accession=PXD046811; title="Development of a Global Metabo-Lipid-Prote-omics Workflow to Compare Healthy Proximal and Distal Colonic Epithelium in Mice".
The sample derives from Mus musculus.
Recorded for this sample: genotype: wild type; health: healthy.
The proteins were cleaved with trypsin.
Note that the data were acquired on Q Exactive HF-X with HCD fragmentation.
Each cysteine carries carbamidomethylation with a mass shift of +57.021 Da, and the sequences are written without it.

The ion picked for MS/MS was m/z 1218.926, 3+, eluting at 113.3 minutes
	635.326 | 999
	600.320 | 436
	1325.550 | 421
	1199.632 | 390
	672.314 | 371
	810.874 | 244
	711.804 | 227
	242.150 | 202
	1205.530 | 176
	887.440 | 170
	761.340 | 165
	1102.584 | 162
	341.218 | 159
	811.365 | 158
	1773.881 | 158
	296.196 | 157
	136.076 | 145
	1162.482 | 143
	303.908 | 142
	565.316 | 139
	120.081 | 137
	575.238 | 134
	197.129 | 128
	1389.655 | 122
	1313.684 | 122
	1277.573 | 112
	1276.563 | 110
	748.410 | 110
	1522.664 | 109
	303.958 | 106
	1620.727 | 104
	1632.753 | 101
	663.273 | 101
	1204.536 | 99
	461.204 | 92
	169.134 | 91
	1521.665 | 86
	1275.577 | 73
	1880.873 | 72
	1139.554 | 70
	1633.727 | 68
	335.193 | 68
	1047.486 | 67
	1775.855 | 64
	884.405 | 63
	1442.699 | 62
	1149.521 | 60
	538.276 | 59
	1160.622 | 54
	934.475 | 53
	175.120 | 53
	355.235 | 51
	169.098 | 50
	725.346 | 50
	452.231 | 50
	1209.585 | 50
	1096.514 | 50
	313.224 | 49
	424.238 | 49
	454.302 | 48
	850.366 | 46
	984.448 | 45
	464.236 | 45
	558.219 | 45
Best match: [Carbamyl]-MDNRIPYDDYPVVFLPAYENPPAWIPPHER
Probability: 25%
Ions assigned:
  120.081 Imm-F
  136.076 Imm-Y
  175.120 y1+
  296.196 internal PVV
  452.231 internal PPAW
  461.204 internal PAYE
  538.276 y4+
  565.316 internal PPAWI
  600.320 y10++
  635.326 y5+
  748.410 y6+
  811.365 b13++
  887.440 y15++
  934.475 y7+
  1102.584 y9+
  1199.632 y10+
  1313.684 y11+
  1442.699 y12+
  1522.664 b12+
  1773.881 y15+